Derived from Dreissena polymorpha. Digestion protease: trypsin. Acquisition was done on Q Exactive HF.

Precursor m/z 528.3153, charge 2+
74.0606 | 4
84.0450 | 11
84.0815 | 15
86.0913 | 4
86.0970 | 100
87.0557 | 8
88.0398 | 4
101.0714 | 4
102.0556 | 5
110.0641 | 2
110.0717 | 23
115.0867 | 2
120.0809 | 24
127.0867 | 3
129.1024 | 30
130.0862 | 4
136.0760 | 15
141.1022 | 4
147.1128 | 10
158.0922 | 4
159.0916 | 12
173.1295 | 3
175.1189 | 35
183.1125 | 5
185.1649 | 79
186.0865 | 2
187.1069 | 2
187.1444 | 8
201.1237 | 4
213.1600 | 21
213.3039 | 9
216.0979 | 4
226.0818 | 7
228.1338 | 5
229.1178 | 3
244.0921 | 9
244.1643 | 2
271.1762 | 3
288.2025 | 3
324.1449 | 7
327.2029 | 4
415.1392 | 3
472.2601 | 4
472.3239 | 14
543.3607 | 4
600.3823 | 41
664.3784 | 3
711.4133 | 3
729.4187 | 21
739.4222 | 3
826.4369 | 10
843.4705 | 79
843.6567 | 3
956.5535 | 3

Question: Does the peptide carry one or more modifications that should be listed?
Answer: Negative.

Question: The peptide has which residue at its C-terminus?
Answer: Arginine [R].

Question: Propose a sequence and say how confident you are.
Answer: VINEGAALLR (0.99)

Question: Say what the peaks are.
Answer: 84.0450 (E-H2O immonium); 86.0970 (L/I immonium); 87.0557 (N immonium); 102.0556 (E immonium); 158.0922 (y1-NH3); 175.1189 (y1); 185.1649 (a2); 213.1600 (b2); 216.0979 (int(NE-CO)); 226.0818 (int(NE-H2O)); 228.1338 (int(IN)); 244.0921 (int(NE)); 271.1762 (y2-NH3); 288.2025 (y2); 327.2029 (b3); 472.3239 (y4); 543.3607 (y5); 600.3823 (y6); 711.4133 (y7-H2O); 729.4187 (y7); 826.4369 (y8-NH3); 843.4705 (y8); 956.5535 (y9)

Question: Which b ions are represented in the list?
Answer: b2 and b3.